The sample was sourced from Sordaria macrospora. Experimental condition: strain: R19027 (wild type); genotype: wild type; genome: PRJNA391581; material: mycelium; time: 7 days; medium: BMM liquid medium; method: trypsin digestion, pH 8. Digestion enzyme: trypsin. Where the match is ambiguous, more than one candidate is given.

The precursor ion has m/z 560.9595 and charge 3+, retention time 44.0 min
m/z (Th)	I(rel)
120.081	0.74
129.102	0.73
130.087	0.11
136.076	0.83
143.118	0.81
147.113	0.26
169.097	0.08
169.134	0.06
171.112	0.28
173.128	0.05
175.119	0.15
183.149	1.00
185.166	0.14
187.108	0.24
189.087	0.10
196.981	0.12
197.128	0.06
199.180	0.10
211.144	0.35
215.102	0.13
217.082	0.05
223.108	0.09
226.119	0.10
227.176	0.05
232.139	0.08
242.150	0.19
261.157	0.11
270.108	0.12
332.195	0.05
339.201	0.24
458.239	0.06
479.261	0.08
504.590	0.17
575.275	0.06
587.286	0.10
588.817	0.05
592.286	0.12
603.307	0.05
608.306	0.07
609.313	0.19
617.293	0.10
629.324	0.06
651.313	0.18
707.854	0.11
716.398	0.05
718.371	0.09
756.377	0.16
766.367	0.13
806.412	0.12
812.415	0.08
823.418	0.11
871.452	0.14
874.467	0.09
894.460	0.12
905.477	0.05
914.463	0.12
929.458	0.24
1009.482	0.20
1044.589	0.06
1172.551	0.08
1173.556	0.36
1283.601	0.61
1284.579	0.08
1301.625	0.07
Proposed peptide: GLPIQYDASKEFANK
Conf.: confident
Close rivals: none in contention
Modifications: none
Chemical formula: C76H117N19O24
Calculated mass: 1679.8519 Da
Matched intensity: 49%
Backbone bonds with an ion: 11 of 14
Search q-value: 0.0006
Protein match: Thioredoxin peroxidase (SMACR_02880, A0A8S8ZX63)
Termini: one end was not made by the enzyme
What each peak is:
136.076 → Imm-Y
143.118 → a2
120.081 → Imm-F
129.102 → y1-H2O
1283.601 → y11-NH3
171.112 → b2
147.113 → y1
339.201 → int PIQ
1009.482 → y9
894.460 → y8
806.412 → y7-NH3
130.087 → y1-NH3
261.157 → y2
823.418 → y7
617.293 → int PIQYD
479.261 → y4
1172.551 → y10
812.415 → y14^2
608.306 → y5
332.195 → y3